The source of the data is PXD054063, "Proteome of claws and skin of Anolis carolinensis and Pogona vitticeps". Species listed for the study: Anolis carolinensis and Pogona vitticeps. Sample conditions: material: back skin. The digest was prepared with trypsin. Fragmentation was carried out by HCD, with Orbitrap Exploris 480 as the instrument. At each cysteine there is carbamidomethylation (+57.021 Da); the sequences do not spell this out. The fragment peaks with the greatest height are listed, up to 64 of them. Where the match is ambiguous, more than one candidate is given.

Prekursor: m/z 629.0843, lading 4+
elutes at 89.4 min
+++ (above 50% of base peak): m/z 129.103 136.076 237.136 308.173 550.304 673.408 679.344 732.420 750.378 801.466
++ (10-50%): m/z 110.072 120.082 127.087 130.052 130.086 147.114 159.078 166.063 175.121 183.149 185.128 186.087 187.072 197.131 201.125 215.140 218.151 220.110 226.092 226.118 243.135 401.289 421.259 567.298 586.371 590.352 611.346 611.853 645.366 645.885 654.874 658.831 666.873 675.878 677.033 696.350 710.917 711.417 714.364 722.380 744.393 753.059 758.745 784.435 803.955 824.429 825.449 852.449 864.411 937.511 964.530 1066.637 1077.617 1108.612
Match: VHALEEANGELELK[Carbamyl]IKEWYAK [0.90]
Calculated mass: 2512.2962 Da | Precursor mass error: +4.7 ppm | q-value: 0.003 | From protein: IF rod domain-containing protein (LOC110074871, A0ABM5GM12) | Residues: 633-653 | Taxon: Pogona vitticeps | Observed mass: 2512.308 Da | Order not shown by the fragments: V1-H2, G9-E10, K16-E17, W18-Y19
Peaks accounted for:
mz,ion
110.072,imm(H)
129.103,y1-H2O
130.086,y1-NH3
136.076,imm(Y)
147.114,y1
159.078,int GE-CO
185.128,int AL
186.087,int AN
187.072,int GE
201.125,y2-NH3
215.140,int LE-CO
218.151,y2
237.136,b2
243.135,int LE
308.173,b3
421.259,b4
550.304,b5
567.298,y4
611.346,y9++
666.873,y10-H2O++
675.878,y10++
679.344,b6
732.420,y11++
750.378,b7
824.429,y6
825.449,y13++
864.411,b8
937.511,y7
1108.612,y8